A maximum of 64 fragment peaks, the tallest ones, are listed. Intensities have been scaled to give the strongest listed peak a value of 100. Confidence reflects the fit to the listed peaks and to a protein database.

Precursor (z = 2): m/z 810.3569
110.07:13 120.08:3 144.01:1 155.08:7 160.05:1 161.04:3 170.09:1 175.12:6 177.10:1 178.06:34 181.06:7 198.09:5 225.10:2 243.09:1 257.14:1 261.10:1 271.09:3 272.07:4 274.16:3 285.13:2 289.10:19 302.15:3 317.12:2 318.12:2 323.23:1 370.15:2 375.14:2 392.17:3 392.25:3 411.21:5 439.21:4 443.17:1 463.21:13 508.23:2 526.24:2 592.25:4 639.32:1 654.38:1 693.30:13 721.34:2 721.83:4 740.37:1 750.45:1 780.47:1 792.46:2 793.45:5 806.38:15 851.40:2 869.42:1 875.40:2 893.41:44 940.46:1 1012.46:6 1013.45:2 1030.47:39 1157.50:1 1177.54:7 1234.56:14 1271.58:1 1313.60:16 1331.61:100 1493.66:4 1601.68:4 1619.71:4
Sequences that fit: {"C(+57.02)QPGFHSLTEAGC(+57.02)R": "very high"}
PTMs: carbamidomethylation on C1 and carbamidomethylation on C13
Intensity explained: 79%
Backbone bonds with an ion: 11 of 13
Protein match: Laminin subunit gamma-1 (LAMC1, A0A9F2N4C2)
Protein positions: 416-429
Fragment matches:
H immonium 110.07
F immonium 120.08
PG internal 155.08
y1 175.12
HS internal 225.10
FH-CO internal 257.14
a2 261.10
b2-H2O 271.09
b2-NH3 272.07
FH internal 285.13
b2 289.10
PGF internal 302.15
y2-NH3 318.12
y3-NH3 375.14
y3 392.17
PGFH internal 439.21
b4 443.17
y4 463.21
PGFHS internal 526.24
y5 592.25
PGFHSL internal 639.32
y6 693.30
y13-H2O(2+) 721.34
y13-NH3(2+) 721.83
y7 806.38
y8-H2O 875.40
y8 893.41
y9-H2O 1012.46
y9-NH3 1013.45
y9 1030.47
b10 1157.50
y10 1177.54
y11 1234.56
y12-H2O 1313.60
y12 1331.61
parent 1619.71

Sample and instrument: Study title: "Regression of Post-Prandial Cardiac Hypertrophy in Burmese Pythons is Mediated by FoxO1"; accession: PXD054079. This sample is of Python bivittatus origin. Sample conditions: material: heart ventricle tissue; mixed: pooled feeding timepoints (TMT multiplex). Protease: trypsin. Instrument | Q Exactive HF-X. The software merged each recognised isotope cluster into one peak at charge 1.